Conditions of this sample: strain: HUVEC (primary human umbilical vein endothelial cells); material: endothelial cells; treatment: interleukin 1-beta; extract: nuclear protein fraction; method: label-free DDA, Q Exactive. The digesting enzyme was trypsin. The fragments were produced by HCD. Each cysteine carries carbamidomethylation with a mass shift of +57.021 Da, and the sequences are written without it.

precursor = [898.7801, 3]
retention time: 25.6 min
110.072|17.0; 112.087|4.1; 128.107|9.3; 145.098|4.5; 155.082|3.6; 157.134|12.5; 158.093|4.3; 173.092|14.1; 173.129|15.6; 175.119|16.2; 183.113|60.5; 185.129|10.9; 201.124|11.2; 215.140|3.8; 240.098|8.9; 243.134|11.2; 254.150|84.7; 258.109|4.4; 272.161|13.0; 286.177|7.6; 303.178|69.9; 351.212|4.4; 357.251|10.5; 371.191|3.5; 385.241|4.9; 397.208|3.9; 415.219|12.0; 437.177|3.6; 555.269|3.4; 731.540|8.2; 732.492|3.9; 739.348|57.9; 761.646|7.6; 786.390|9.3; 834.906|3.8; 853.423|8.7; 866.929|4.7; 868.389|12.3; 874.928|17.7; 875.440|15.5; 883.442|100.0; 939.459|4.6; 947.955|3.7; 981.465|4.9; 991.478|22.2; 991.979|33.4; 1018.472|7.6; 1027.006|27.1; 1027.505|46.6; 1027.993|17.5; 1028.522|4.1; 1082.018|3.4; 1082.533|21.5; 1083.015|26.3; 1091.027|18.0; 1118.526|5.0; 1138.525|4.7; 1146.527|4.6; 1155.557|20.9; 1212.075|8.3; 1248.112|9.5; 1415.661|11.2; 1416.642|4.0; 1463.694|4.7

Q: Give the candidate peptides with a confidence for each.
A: VTALEQASEPPRPAEHLEPSHDAGR
Assignment confidence: almost certain, 99%

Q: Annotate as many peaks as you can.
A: imm(H) (110.07); imm(R-NH3) (112.09); int TA-CO (145.10); int TA-H2O (155.08); int AL-CO (157.13); y_1-NH3 (158.09); int TA (173.09); a_2 (173.13); y_1 (175.12); b_2-H2O (183.11); int AL (185.13); b_2 (201.12); int LE-CO (215.14); int EQ-H2O (240.10); int LE (243.13); b_3-H2O (254.15); int EQ (258.11); b_3 (272.16); int TAL (286.18); y_3 (303.18); int PPR (351.21); a_4 (357.25); int LEQ (371.19); b_4 (385.24); int TALE (415.22); int PSHD (437.18); y_5 (555.27); y_7 (739.35); y_14(2+) (786.39); y_15(2+) (834.91); y_8 (868.39); y_16-NH3(2+) (874.93); y_16(2+) (883.44); y_17-NH3(2+) (939.46); y_17(2+) (947.96); y_9 (981.47); y_18(2+) (991.48); y_18(2+) isotope (991.98); y_19-NH3(2+) (1018.47); b_19(2+) (1027.01); b_19(2+) isotope (1027.51); y_20-H2O(2+) (1082.02); y_20-NH3(2+) (1082.53); y_20(2+) (1091.03); y_10 (1118.53); y_21-H2O(2+) (1146.53); y_21(2+) (1155.56); y_22(2+) (1212.08); y_13 (1415.66)

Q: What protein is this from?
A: Multimerin-2 (MMRN2, Q9H8L6), residues 662 to 686.